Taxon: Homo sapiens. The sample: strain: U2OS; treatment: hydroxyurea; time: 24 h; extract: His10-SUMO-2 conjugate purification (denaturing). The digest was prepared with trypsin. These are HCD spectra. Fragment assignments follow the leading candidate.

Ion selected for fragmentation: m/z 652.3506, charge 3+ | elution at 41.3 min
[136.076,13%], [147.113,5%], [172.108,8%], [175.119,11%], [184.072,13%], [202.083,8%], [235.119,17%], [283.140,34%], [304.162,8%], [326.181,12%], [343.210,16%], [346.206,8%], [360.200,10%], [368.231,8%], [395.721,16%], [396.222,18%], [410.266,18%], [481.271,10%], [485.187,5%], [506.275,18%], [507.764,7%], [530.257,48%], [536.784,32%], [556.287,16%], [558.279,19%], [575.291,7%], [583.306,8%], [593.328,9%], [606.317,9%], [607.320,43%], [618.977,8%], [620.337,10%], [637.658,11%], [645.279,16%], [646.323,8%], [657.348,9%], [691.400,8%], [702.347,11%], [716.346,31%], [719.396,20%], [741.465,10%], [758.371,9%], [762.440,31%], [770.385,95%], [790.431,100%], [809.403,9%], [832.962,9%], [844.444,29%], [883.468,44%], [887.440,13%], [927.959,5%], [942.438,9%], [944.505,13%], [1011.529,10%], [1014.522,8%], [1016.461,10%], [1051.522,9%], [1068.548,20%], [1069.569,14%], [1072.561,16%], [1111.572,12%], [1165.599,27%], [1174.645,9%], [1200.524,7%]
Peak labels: immonium Y at 136.076 | y3++ at 172.108 | y1 at 175.119 | internal PGQ at 283.140 | y5++ at 304.162 | y3-NH3 at 326.181 | y3 at 343.210 | b7++ at 360.200 | b8++ at 395.721 | internal PGQI at 396.222 | y4 at 506.275 | b11++ at 536.784 | y10++ at 583.306 | b12++ at 593.328 | b6 at 606.317 | y5 at 607.320 | a7 at 691.400 | b7 at 719.396 | a8 at 762.440 | y6 at 770.385 | b8 at 790.431 | y7 at 883.468 | b10 at 944.505 | y8 at 1011.529 | y9-NH3 at 1051.522 | y9 at 1068.548 | b11 at 1072.561 | y10 at 1165.599
Proposed peptide: THRGPGLAPGQIYTYPAR (good)
Modifications: none
Molecular formula: C88H135N27O24
Theoretical neutral mass: 1954.0173 Da
Precursor error: +6.5 ppm
Intensity explained: 60%
Source protein: Zinc finger protein neuro-d4 (DPF1, Q92782)
Position in protein: 59-76
Residues whose order the peaks leave open: T1-G6, P16-A17
Further peaks fit a co-eluting peptide: KTEEEVPEEELDPEER, charge 3, m/z 653.30; its peaks: y4 at 530.257 | b6 at 716.346 | y6 at 758.371 | b8 at 942.438 | y8 at 1016.461 | b10 at 1200.524